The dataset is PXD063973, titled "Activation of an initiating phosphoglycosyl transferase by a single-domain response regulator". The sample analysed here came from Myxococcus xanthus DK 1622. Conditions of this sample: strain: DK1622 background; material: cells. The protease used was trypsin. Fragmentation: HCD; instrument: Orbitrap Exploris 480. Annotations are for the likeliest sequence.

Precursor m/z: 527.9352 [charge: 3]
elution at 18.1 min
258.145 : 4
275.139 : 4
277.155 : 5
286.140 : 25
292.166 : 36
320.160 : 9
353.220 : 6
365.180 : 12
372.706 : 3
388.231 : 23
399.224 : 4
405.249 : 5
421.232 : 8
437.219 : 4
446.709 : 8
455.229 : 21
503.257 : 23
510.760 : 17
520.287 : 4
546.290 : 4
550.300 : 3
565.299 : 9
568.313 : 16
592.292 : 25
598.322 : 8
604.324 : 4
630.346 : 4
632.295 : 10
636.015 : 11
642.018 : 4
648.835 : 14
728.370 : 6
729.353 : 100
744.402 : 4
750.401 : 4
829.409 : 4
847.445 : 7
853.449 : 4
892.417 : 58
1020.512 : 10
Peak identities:
729.353  y6
892.417  y7
292.166  internal-YK
592.292  y9 2+
286.140  b3
388.231  y3
503.257  y4
455.229  internal-YKY
510.760  y8 2+
568.313  internal-IYKY
648.835  y10 2+
365.180  y6 2+
1020.512  y8
632.295  y5
446.709  y7 2+
405.249  internal-IYK
277.155  internal-IY
853.449  b7
399.224  b4
258.145  a3
Candidate: GDIIYKYPEN[Deamidated]NVR - 98%
Mods: deamidation on N10
Molecular formula: C71H108N18O23
Theoretical neutral mass: 1580.7835 Da
Mass error: +0.2 ppm
Share of listed intensity explained: 79%
Bond coverage: 8 of 12
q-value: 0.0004
Source protein: Antifreeze protein (MXAN_5582, Q1D0V2)
Location: 24-36